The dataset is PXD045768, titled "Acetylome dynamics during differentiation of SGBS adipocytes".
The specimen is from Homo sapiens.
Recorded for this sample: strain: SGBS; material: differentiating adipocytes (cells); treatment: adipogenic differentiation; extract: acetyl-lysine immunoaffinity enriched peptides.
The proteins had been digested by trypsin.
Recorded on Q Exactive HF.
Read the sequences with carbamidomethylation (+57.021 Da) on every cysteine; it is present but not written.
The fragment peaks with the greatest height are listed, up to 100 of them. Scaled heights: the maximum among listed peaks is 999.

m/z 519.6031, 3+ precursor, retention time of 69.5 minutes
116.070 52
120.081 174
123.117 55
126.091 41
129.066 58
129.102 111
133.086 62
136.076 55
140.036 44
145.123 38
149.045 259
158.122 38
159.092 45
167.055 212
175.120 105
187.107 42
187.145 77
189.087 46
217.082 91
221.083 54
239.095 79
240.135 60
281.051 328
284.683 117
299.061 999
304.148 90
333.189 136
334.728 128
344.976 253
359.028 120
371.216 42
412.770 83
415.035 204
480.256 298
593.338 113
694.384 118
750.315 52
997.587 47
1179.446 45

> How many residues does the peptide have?
Length: 13 residues.

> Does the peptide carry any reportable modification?
No, none.

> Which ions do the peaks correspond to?
175.120 (y1), 333.189 (y3), 480.256 (y4), 593.338 (y5), 694.384 (y6), 217.082 (b2), 189.087 (a2), 120.081 (imm. F)

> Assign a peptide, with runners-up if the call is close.
TDEEKFITIFGTR
Probability: 0.99

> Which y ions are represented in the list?
y1, y3, y4, y5 and y6.

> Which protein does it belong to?
Annexin A5 (ANXA5, P08758), residues 189 to 201.